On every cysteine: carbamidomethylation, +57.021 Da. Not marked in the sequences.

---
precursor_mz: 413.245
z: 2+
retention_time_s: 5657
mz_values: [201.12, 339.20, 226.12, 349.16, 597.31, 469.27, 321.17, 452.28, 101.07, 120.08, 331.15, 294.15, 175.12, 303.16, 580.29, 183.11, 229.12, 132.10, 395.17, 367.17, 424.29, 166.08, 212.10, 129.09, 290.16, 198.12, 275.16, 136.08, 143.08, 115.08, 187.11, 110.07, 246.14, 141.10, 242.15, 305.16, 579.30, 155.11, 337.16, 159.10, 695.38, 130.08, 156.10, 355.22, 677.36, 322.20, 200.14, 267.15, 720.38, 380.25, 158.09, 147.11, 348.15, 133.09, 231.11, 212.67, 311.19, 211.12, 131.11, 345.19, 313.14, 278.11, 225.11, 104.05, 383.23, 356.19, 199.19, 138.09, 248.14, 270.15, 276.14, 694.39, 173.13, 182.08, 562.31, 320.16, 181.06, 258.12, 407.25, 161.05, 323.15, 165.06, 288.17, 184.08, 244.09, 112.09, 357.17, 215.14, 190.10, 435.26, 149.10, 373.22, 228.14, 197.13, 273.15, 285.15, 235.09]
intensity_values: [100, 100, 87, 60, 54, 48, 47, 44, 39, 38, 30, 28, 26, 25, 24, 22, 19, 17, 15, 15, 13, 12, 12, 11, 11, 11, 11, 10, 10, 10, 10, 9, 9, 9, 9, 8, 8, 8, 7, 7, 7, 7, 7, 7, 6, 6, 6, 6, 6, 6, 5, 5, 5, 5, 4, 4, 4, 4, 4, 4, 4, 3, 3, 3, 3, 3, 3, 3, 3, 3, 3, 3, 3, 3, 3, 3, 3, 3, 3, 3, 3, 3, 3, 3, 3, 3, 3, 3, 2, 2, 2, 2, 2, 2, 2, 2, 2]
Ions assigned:
132.10  y1 +I
246.14  y2 +N
226.12  b2 +PQ
339.20  b3 +L
452.28  b4 +L
694.39  b6 +QN
229.12  y2-NH3
435.26  b4-NH3
677.36  b6-NH3
198.12  a2
424.29  a4
101.07  imm(Q)
Sequence: PQLLQNI - 90%
Formula: C37H64N10O11 | Bonds covered: 5 of 6 | Neutral mass: 824.475 Da | Peptide ends: one end was not made by the enzyme

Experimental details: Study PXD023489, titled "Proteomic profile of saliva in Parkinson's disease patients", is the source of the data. The biological source of the sample is Homo sapiens. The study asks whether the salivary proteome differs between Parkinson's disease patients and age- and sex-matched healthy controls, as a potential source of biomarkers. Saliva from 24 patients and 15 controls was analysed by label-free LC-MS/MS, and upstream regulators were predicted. Conditions of this sample: material: saliva. For digestion, trypsin was used. The mass spectrometer was Q Exactive.